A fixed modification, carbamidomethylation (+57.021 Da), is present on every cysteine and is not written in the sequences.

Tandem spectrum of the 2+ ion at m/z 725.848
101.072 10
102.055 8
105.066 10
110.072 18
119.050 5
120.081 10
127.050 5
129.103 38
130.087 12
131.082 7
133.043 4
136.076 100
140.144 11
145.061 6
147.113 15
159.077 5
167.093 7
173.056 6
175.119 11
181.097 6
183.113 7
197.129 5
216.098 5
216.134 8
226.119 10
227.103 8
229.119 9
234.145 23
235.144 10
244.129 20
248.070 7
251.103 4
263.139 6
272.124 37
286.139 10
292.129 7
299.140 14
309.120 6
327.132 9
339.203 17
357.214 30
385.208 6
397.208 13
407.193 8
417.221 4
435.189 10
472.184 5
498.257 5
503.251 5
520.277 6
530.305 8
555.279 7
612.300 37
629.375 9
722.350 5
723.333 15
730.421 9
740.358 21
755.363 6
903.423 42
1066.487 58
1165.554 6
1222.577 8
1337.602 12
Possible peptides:
1. LN(deam)GVYYQGGTYSK: 99%
Cleavages seen: 12 of 12; Protein: Fibrinogen gamma chain (FGG, P02679); Location: 370-382; Organism: Homo sapiens; Precursor neutral mass: 1449.681 Da
Fragment annotation:
147.113: y1+
234.145: y2+
397.208: y3+
498.257: y4+
555.279: y5+
612.300: y6+
740.358: y7+
903.423: y8+
1066.487: y9+
1165.554: y10+
1222.577: y11+
1337.602: y12+
229.119: b2+
286.139: b3+
385.208: b4+
129.103: y1-H2O+
130.087: y1-NH3+
216.134: y2-H2O+
722.350: y7-H2O+
723.333: y7-NH3+
357.214: a4+
131.082: int(GT-CO)
145.061: int(N(deam)G-CO)
159.077: int(GT)
173.056: int(N(deam)G)
216.098: int(GGT)
235.144: int(VY-CO)
251.103: int(YS)
263.139: int(VY)
272.124: int(N(deam)GV)
292.129: int(YQ)
299.140: int(YY-CO)
327.132: int(YY)
435.189: int(N(deam)GVY)
101.072: immonium Q
136.076: immonium Y

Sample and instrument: The sample was obtained from Homo sapiens. Experimental condition: material: plasma; extract: strong anion exchange eluate, 0.8 M NaCl, chondroitinase ABC; method: Q Exactive, HCD. Which fragmentation method? HCD.